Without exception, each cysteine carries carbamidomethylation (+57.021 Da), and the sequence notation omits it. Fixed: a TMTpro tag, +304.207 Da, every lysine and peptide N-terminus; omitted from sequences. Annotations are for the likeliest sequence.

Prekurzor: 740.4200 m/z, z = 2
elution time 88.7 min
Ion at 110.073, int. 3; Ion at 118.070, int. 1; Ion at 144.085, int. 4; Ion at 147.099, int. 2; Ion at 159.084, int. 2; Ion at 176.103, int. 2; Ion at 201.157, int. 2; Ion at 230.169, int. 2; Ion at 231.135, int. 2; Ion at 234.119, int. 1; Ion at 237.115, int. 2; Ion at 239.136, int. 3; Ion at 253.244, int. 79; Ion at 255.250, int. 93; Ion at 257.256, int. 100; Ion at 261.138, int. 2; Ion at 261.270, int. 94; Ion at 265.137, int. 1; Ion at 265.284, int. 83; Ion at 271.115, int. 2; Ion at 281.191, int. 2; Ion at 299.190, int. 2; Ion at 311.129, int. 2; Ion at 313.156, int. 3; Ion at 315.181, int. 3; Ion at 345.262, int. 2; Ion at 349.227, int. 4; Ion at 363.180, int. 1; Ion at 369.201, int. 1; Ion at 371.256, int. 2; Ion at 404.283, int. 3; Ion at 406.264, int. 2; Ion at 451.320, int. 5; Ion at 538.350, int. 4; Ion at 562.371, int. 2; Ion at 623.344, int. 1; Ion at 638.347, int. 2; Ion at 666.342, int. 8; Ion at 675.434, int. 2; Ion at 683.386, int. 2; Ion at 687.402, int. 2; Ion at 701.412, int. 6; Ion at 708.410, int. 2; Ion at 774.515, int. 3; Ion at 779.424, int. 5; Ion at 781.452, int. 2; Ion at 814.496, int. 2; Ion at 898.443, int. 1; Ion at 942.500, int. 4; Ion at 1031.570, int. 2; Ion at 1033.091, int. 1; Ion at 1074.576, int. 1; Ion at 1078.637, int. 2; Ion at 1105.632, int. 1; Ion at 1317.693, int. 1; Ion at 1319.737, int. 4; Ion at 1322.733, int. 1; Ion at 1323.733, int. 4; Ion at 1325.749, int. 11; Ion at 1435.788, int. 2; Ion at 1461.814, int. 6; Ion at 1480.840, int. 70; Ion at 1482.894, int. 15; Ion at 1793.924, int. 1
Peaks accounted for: 451.320: y1 +K, 538.350: y2 +S, 701.412: y3 +Y, 814.496: y4 +I, 1074.576: y6 +ME, 406.264: b1 +T, 666.342: b3 +ME, 779.424: b4 +I, 942.500: b5 +Y, 638.347: a3
Proposed peptides:
1. TMEIYSK [90%]
PTMs: only the fixed ones | Share of listed intensity explained: 5% | Measured neutral mass: 1478.825 Da | Residues whose order the peaks leave open: M2-E3

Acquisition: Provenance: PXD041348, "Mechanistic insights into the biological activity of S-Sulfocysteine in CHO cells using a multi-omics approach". Species of origin: Cricetulus griseus. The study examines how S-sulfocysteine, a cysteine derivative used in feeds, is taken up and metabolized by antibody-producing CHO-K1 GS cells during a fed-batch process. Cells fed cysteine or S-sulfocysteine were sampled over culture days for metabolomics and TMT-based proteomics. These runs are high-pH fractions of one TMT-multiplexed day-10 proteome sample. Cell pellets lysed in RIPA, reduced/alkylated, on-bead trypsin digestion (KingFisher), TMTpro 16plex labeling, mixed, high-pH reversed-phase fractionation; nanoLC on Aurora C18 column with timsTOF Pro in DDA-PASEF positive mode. Enzymatic digestion was performed using trypsin. Spectra were acquired on timsTOF Pro.